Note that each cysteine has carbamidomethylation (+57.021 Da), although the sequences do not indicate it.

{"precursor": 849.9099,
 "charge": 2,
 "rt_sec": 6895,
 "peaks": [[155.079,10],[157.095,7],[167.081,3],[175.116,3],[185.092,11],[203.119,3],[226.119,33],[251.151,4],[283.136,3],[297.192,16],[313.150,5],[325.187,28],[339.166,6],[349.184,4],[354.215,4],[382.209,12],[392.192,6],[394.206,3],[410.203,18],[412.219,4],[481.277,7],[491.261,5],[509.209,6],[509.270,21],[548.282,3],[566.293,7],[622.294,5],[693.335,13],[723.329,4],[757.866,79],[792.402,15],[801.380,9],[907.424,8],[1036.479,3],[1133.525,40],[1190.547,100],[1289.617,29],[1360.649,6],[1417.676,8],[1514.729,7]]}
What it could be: {"PSPGAVGPEDVALCSSR": "99%"}
PTMs: only the fixed ones
Cleavages seen: 14 of 16
Protein: Protein scribble homolog (SCRIB, Q14160)
Measured neutral mass: 1697.805 Da
Residues whose order the peaks leave open: E9-D10
Ions assigned:
- 1190.55: y11
- 757.87: y15++
- 1133.53: y10
- 226.12: PGA internal
- 1289.62: y12
- 325.19: PGAV internal
- 509.27: b6
- 410.20: b5
- 693.34: y6
- 382.21: a5
- 185.09: b2
- 801.38: y16++
- 907.42: b10
- 1417.68: y14
- 1514.73: y15
- 566.29: b7
- 481.28: a6
- 157.10: a2
- 1360.65: y13
- 392.19: b5-H2O
- 509.21: y4
- 339.17: b4
- 491.26: b6-H2O
- 313.15: SPGA internal
- 622.29: y5
- 349.18: y3
- 548.28: b7-H2O
- 167.08: b2-H2O
- 175.12: y1
- 1036.48: y9

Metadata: Sample species: Homo sapiens. Sample conditions: strain: MCF7; material: cell line. Protein digestion was performed with trypsin. The data were collected using HCD fragmentation.